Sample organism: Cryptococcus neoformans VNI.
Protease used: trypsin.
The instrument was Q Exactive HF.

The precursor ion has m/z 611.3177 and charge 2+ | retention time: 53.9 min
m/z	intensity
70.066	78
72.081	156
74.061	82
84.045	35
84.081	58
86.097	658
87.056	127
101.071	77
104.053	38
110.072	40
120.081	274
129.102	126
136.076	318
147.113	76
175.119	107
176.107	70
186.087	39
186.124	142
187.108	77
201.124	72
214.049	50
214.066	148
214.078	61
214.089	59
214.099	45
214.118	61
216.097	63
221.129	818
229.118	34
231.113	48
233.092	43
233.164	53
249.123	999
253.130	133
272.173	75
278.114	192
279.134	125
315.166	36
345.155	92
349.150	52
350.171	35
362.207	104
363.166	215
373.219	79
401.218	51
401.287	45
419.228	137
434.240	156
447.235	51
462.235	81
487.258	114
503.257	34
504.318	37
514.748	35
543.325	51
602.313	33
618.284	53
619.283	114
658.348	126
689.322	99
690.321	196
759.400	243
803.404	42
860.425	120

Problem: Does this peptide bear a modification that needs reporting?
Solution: Nope.

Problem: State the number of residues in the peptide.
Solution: It has 11 residues.

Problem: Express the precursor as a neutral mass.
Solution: The neutral mass is 1220.621 Da, from (m/z − 1.00728) × 2.

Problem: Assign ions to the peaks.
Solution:
* 74.061 = a1
* 84.081 = Imm-K-NH3
* 86.097 = Imm-L/I
* 110.072 = Imm-H
* 120.081 = Imm-F
* 129.102 = y1-H2O
* 136.076 = Imm-Y
* 147.113 = y1
* 221.129 = a2
* 231.113 = b2-H2O
* 249.123 = b2
* 362.207 = b3
* 401.218 = b4-H2O
* 419.228 = b4
* 447.235 = y3
* 487.258 = y9 2+
* 602.313 = p-H2O 2+
* 619.283 = y5
* 690.321 = y6
* 803.404 = y7
* 860.425 = y8

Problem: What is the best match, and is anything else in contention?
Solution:
* TFIGIAGDHYK (0.99)

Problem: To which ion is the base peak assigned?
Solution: The peak at m/z 249.123 comes from b2, that is, the first 2 residues (TF), charge 1+.